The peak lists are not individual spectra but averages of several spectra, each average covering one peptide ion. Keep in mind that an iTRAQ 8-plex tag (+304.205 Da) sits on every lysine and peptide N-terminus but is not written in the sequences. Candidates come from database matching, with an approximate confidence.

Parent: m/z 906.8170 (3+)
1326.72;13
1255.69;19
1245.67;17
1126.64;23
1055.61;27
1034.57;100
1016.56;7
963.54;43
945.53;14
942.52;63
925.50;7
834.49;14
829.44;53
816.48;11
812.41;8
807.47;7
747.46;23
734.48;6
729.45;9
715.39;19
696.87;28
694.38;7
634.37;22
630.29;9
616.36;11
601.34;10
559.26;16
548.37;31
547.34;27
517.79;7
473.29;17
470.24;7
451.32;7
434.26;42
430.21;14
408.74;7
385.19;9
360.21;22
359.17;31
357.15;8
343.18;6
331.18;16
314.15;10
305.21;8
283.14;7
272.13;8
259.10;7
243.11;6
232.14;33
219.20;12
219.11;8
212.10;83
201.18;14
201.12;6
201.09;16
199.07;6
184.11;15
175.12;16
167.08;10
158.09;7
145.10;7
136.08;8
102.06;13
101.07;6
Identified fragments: 175.12 y1, 232.14 y2, 360.21 y3, 473.29 y4, 601.34 y5, 715.39 y6, 829.44 y7, 942.52 y8, 1055.61 y9, 1126.64 y10, 1255.69 y11, 1326.72 y12, 434.26 b1, 547.34 b2, 634.37 b3, 747.46 b4, 834.49 b5, 963.54 b6, 1034.57 b7, 1245.67 b9, 158.09 y1-NH3, 343.18 y3-NH3, 812.41 y7-NH3, 925.50 y8-NH3, 616.36 b3-H2O, 729.45 b4-H2O, 816.48 b5-H2O, 945.53 b6-H2O, 1016.56 b7-H2O, 184.11 int(PN-CO), 201.09 int(EA), 201.12 int(IS), 212.10 int(PN), 219.11 int(FA), 243.11 int(NQ), 272.13 int(AEA), 283.14 int(APN), 357.15 int(NNQ), 359.17 int(PNF), 430.21 int(APNF), 470.24 int(INNQ), 559.26 int(PNFAE), 630.29 int(PNFAEA), 101.07 imm. Q, 102.06 imm. E, 305.21 tag ion
Peptide call: EISLSEAPNFAEAIINNQIQGR 0.99
Modified residues: only the fixed ones | Chemical formula: C111[13C]7H192N33[15N]O39 | Explained intensity: 83% | Bonds covered: 20 of 21 | Taxon: Escherichia coli | Residues whose order the peaks leave open: P8-N9

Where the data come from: The biological source of the sample is Escherichia coli. How were the ions fragmented? By HCD.